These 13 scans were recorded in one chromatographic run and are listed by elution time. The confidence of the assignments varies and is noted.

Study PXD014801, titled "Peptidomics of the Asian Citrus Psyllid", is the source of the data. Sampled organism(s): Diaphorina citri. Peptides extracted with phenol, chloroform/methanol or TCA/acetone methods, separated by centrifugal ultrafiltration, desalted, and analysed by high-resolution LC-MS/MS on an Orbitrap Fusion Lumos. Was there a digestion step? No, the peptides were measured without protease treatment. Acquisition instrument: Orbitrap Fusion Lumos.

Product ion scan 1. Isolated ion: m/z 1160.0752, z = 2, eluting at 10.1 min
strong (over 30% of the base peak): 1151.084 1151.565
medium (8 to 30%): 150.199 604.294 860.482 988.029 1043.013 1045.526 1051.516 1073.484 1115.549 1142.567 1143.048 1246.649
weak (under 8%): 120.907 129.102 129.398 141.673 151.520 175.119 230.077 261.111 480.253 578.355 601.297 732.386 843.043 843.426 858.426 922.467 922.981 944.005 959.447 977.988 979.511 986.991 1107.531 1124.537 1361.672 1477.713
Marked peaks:
604.294	y5
732.386	y6
860.482	y7
1246.649	y10
1361.672	y11
988.029	y16^2
1045.526	y17^2
230.077	b2
601.297	b5
843.426	b7
1073.484	b9
858.426	b14^2
922.467	b15^2
986.991	b16^2
1051.516	b17^2
1115.549	b18^2
979.511	y16-NH3^2
977.988	b16-H2O^2
1043.013	b17-NH3^2
1151.084	precursor-H2O^2
1151.565	precursor-NH3^2
Proposed peptides:
1. NDDKKNKDDEEKKKKEEQA (99%)
Mods: none
Error: +0.4 ppm
Intensity explained: 74%
Backbone bonds with an ion: 13 of 18
Species: Diaphorina citri

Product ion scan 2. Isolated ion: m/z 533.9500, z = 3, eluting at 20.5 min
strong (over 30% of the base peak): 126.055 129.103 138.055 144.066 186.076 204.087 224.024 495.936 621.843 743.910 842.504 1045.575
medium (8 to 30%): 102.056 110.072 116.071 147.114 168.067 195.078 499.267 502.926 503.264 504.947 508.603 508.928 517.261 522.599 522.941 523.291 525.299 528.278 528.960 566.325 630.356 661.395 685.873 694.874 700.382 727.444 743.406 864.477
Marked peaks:
147.114	y1
566.325	y10^2
630.356	y11^2
694.874	y12^2
743.406	y13^2
495.936	y13^3
129.103	y1-H2O
621.843	y11-NH3^2
685.873	y12-H2O^2
195.078	b2-NH3
528.278	precursor-NH3^3
102.056	Imm-E
743.910	y13^2 iso1
Proposed peptides:
1. NPEQGSEKDKINLK (90%)
Mods: none
Error: +1.1 ppm
Intensity explained: 37%
Backbone bonds with an ion: 5 of 13
Species: Diaphorina citri

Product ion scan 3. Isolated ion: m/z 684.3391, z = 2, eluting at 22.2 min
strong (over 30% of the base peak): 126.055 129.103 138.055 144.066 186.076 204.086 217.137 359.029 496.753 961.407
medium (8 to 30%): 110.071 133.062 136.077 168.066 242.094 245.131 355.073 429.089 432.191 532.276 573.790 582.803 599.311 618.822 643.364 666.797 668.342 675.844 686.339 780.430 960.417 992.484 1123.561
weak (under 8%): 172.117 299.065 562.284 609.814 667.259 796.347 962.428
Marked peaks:
133.062	y1
1123.561	y10
562.284	y10^2
618.822	y11^2
245.131	b2
643.364	b5
780.430	b6
992.484	b8
496.753	b8^2
532.276	b9^2
582.803	b10^2
609.814	y11-H2O^2
573.790	b10-H2O^2
217.137	a2
675.844	precursor-NH3^2
110.071	Imm-H
Proposed peptides:
1. MIIERHPDATAN (98%)
Mods: none
Error: -2.0 ppm
Intensity explained: 32%
Backbone bonds with an ion: 8 of 11
Species: Diaphorina citri

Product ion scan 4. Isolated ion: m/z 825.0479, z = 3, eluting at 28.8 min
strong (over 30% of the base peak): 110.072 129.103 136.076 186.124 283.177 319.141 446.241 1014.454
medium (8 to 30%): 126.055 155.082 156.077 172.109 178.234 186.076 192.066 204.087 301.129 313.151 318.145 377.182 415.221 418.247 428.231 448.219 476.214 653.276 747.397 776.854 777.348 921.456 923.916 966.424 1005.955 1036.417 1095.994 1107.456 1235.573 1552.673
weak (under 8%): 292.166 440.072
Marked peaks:
319.141	y2
653.276	y5
1036.417	y8
1107.456	y9
1235.573	y10
1552.673	y13
776.854	y13^2
1014.454	y18^2
1095.994	y19^2
155.082	b2
283.177	b3
446.241	b4
921.456	b9
301.129	y2-H2O
1005.955	y18-NH3^2
428.231	b4-H2O
418.247	a4
186.124	GK internal
292.166	KY internal
313.151	PGTG internal
318.145	YPG internal
476.214	PGTGY internal
110.072	Imm-H
136.076	Imm-Y
Proposed peptides:
1. PGKYPGTGYPGYKAGYYNGYHY (90%)
Mods: none
Error: +1.8 ppm
Intensity explained: 66%
Backbone bonds with an ion: 9 of 21
Species: Diaphorina citri

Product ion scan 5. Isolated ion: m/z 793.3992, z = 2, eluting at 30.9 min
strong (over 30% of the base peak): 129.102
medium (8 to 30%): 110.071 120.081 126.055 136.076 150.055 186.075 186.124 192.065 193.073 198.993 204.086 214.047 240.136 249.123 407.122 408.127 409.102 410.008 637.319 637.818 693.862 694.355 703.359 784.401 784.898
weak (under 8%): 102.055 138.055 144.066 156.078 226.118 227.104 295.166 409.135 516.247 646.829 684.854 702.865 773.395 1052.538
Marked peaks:
295.166	y2
1052.538	y8
702.865	b11^2
646.829	y10-NH3^2
516.247	b4-H2O
773.395	b6-H2O
637.319	b10-H2O^2
637.818	b10-NH3^2
693.862	b11-H2O^2
694.355	b11-NH3^2
102.055	a1
249.123	a2
784.401	precursor-H2O^2
784.898	precursor-NH3^2
120.081	Imm-F
136.076	Imm-Y
Proposed peptides:
1. EFKEKEEWGKLY (50%)
2. something unlisted (50%)

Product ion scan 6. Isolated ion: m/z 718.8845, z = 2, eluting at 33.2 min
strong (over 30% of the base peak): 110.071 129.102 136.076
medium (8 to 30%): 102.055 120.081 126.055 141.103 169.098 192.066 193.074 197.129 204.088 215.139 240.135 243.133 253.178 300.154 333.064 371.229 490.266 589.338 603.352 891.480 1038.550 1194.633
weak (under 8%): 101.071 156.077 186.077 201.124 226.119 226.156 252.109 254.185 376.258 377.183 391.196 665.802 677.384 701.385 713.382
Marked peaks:
376.258	y3
677.384	y6
891.480	y8
1038.550	y9
1194.633	y11
243.133	b2
300.154	b3
102.055	y1-H2O
215.139	a2
120.081	Imm-F
Proposed peptides:
1. LEGVFDVDSVKKT (95%)
Mods: none
Error: -1.0 ppm
Intensity explained: 27%
Backbone bonds with an ion: 6 of 12
Species: Diaphorina citri

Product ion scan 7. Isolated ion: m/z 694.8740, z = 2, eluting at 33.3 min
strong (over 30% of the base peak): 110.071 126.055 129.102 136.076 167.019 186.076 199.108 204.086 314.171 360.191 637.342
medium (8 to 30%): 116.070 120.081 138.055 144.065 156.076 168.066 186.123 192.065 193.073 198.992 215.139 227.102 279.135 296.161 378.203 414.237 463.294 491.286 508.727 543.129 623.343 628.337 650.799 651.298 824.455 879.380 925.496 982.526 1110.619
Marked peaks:
116.070	y1
279.135	y2
186.123	b2
414.237	b4
824.455	b8
925.496	b9
982.526	b10
1110.619	b11
637.342	b12^2
628.337	b12-H2O^2
296.161	EAL-H2O internal
314.171	EAL internal
136.076	Imm-Y
Proposed peptides:
1. KGLDPEALTGKYP (98%)
Mods: none
Error: -0.9 ppm
Intensity explained: 30%
Backbone bonds with an ion: 7 of 12

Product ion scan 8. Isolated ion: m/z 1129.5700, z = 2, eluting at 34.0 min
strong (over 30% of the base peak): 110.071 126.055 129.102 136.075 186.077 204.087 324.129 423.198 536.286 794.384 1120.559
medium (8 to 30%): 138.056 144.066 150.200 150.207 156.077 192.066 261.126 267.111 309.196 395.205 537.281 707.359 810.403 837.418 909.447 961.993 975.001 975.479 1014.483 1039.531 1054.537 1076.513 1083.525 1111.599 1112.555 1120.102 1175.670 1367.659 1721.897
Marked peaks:
1111.599	y9
267.111	b2
324.129	b3
423.198	b4
536.286	b5
707.359	b7
794.384	b8
1076.513	b11
975.001	b19^2
909.447	y17-H2O^2
395.205	a4
1120.559	precursor-H2O^2
110.071	Imm-H
136.075	Imm-Y
Proposed peptides:
1. [Acetyl]-SHGVLGNSPNAAMNKTVLDKY (90%)
Mods: acetylation on the N-terminus
Error: +4.1 ppm
Intensity explained: 51%
Backbone bonds with an ion: 9 of 20
Species: Diaphorina citri

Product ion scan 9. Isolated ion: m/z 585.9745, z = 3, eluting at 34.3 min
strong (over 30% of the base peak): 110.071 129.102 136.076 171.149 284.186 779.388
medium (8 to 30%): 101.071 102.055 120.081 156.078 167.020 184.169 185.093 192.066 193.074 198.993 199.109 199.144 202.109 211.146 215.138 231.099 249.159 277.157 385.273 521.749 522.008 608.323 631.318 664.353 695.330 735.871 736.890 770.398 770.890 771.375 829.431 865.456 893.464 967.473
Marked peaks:
608.323	y5
865.456	y7
735.871	y12^2
779.388	y13^2
199.144	b2
770.398	y13-H2O^2
770.890	y13-NH3^2
171.149	a2
102.055	Imm-E
136.076	Imm-Y
Proposed peptides:
1. VVSPLMTYKEYGRVN (85%)
2. something unlisted (15%)
Mods: none
Error: -0.5 ppm
Intensity explained: 34%
Backbone bonds with an ion: 4 of 14

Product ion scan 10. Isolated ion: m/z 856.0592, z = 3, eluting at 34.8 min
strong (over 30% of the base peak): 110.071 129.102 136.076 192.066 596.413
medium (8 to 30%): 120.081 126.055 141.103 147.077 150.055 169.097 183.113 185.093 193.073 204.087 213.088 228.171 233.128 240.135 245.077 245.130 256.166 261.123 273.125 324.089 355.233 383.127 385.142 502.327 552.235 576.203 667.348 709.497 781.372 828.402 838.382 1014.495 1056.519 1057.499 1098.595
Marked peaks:
147.077	y1
781.372	y6
1057.499	y8
1056.519	y18^2
552.235	b5
245.077	y2-NH3
183.113	a2
120.081	Imm-F
136.076	Imm-Y
Proposed peptides:
1. [Gln->pyro-Glu]-QVEDPAGEKPSPYQFEYKVEDQ (60%)
2. TTSASPLFNNWQESADLNSWSNP (5%)
3. something unlisted (35%)

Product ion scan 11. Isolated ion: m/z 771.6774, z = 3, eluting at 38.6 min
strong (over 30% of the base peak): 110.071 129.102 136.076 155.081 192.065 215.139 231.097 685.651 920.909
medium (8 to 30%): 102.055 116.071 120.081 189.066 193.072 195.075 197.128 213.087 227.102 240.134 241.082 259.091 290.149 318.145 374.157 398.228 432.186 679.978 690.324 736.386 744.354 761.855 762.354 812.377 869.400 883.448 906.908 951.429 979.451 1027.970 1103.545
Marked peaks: none made
Proposed peptides: unidentified

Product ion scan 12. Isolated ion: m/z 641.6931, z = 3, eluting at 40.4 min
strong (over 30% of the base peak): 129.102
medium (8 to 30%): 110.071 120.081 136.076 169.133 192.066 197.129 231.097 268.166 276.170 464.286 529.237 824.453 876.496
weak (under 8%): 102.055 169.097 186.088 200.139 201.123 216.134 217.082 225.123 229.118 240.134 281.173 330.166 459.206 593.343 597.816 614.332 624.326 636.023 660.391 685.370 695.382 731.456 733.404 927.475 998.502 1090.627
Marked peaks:
876.496	y7
1090.627	y9
824.453	y14^2
276.170	b2
217.082	y2-H2O
330.166	y3-H2O
636.023	precursor-NH3^3
102.055	Imm-E
120.081	Imm-F
Proposed peptides:
1. FKTEVEVTLPRFKIES (60%)
2. something unlisted (40%)

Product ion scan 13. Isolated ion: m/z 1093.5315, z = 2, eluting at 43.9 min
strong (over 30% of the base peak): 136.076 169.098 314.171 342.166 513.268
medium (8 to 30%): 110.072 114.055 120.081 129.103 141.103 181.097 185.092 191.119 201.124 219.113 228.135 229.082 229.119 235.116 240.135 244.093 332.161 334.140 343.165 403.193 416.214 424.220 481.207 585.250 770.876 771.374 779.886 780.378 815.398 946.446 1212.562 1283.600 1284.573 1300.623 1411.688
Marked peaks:
114.055	b1
229.082	b2
342.166	b3
585.250	b5
1212.562	b10
1283.600	b11
1411.688	b12
779.886	b13^2
815.398	b14^2
946.446	b16^2
770.876	b13-H2O^2
771.374	b13-NH3^2
314.171	a3
191.119	FA-CO internal
201.124	DL-CO internal
219.113	FA internal
228.135	LN internal
229.119	DL internal
244.093	NE internal
334.140	AFD internal
481.207	FAFD internal
120.081	Imm-F
136.076	Imm-Y
Proposed peptides:
1. [Acetyl]-ADLNEDQVERAKFAFDIY (80%)
2. something unlisted (20%)